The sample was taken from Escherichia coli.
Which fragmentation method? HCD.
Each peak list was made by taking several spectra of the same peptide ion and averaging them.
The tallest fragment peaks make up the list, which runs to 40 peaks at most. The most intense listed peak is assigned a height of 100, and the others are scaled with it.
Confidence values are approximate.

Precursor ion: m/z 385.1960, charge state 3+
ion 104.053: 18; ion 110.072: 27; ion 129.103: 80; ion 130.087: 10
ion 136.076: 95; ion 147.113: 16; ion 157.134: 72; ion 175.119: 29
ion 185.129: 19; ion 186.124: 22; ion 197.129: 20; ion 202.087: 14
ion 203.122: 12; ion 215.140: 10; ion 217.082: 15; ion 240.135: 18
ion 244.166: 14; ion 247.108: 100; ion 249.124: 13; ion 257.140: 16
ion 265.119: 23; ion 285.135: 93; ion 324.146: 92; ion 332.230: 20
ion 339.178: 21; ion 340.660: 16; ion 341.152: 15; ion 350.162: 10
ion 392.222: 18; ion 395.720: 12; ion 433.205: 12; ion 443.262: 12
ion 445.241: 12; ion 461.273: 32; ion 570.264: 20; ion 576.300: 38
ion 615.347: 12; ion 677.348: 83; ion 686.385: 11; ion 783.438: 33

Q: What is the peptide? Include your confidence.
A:
1) EYALTDEGKK (confidence 99%)

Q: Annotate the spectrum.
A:
imm(Y) 136.08
y6 677.35
y1-H2O 129.10
y5 576.30
y4 461.27
a2 265.12
y6++ 339.18
y3 332.23
y1 147.11
y7++ 395.72
y4-H2O 443.26
y1-NH3 130.09